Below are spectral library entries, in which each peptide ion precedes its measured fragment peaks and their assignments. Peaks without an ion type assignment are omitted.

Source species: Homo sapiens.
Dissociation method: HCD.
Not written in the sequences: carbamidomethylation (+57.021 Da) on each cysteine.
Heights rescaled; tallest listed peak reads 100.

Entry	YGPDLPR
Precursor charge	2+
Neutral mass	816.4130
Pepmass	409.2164
m/z, rel_int, ion
127.088, 6.17, int GP-CO
136.077, 100.00, Imm-Y
155.083, 2.31, int GP
158.094, 1.75, y1-NH3
175.120, 16.44, y1
185.094, 3.09, int PD-CO
193.099, 9.01, a2
213.089, 13.34, int PD
221.094, 9.67, b2
254.164, 1.75, y2-H2O
255.147, 19.02, y2-NH3
270.112, 8.34, int GPD
272.174, 31.30, y2
290.169, 2.82, y5-H2O++
299.173, 89.94, y5++
326.176, 2.54, int PDL
327.685, 7.78, y6++
385.258, 73.97, y3
483.262, 3.45, y4-NH3
500.286, 72.22, y4
597.340, 46.14, y5
654.362, 80.47, y6
//
Chance of being right: 99%